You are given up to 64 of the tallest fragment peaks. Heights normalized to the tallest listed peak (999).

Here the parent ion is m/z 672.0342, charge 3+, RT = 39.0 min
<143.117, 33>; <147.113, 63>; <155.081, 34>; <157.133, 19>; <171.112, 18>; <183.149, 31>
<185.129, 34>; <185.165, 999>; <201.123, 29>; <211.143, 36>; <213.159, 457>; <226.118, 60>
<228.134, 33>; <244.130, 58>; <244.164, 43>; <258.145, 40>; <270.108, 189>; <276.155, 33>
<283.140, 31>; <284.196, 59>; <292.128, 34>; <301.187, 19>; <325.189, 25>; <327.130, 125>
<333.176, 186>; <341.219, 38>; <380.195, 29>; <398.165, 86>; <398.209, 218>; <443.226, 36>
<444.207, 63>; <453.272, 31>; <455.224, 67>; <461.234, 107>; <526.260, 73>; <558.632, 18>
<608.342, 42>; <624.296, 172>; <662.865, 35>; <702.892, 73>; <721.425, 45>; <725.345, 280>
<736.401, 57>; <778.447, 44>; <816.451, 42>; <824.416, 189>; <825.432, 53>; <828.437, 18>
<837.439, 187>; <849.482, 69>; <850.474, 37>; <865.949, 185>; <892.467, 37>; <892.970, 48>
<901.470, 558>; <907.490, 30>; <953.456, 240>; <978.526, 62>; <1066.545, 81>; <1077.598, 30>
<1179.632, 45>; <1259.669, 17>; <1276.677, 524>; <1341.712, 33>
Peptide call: VIAGPGDKPLIEVTYQGEK
Chance of being right: 99%
Calculated mass: 2013.0783 Da | Intensity explained: 82% | Bonds covered: 15 of 18 | Taxon: Toxoplasma gondii | Residues the ladder does not order: V1-I2, P5-D7
Peak annotations:
147.113  y(1)
155.081  int GP
157.133  int IA-CO
183.149  int PL-CO
185.129  int IA
185.165  a(2)
201.123  int VT
211.143  int PL
213.159  b(2)
226.118  int AGP
244.130  int DK
258.145  y(2)-H2O
270.108  int PGD
276.155  y(2)
283.140  int AGPG
284.196  b(3)
292.128  int YQ
327.130  int GPGD
333.176  y(3)
341.219  b(4)
443.226  y(4)-H2O
444.207  y(4)-NH3
453.272  int PLIE
461.234  y(4)
608.342  int PGDKPL
624.296  y(5)
702.892  y(12)²⁺
725.345  y(6)
824.416  y(7)
828.437  y(15)-H2O²⁺
837.439  y(15)²⁺
865.949  y(16)²⁺
892.467  y(17)-H2O²⁺
892.970  y(17)-H2O²⁺ isotope
901.470  y(17)²⁺
953.456  y(8)
1066.545  y(9)
1179.632  y(10)
1276.677  y(11)

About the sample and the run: The material is from Toxoplasma gondii GT1. RON4 immunoprecipitate run into SDS-PAGE gel, in-gel trypsin digestion, nanoLC (Easy nLC 1000, C18) on Q Exactive Plus Orbitrap. Protease: trypsin. Acquisition instrument: Q Exactive Plus.